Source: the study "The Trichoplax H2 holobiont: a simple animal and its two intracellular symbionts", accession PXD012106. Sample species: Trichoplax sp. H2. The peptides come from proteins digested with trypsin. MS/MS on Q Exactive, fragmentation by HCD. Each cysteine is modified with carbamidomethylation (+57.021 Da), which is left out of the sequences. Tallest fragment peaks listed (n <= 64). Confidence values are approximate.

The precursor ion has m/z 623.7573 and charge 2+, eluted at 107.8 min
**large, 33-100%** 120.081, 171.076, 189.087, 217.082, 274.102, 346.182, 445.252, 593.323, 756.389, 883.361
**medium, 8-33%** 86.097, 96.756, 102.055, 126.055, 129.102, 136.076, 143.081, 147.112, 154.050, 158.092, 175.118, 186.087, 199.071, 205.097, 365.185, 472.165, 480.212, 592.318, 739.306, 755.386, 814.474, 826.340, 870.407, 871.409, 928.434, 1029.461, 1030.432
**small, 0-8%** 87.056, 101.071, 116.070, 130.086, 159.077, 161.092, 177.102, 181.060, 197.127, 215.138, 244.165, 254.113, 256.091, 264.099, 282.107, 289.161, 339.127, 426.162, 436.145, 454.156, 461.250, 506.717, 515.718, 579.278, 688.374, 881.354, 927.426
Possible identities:
#1 SEFGSCVDSMK | 0.99
Mass error: -0.4 ppm
Share of listed intensity explained: 40%
Protein match: Ferritin (TRIADDRAFT_37874, B3RZS9)
Residues: 87-97
Order not fixed by the main ion series: S1-E2, S9-M10
Peak identities:
  102.055 immonium E
  120.081 immonium F
  129.102 y1-H2O+
  130.086 y1-NH3+
  147.112 y1+
  189.087 a2+
  199.071 b2-H2O+
  217.082 b2+
  365.185 y3+
  480.212 y4+
  506.717 y9-H2O++
  515.718 y9++
  579.278 y5+
  739.306 y6+
  826.340 y7+
  883.361 y8+
  1030.432 y9+
Another precursor seems to contribute: ESTGDYFVGNR (2+, m/z 622.78): y1+ 175.118, y2+ 289.161, y3+ 346.182, y4+ 445.252, y5+ 592.318, y6+ 755.386, y7+ 870.407, y8+ 927.426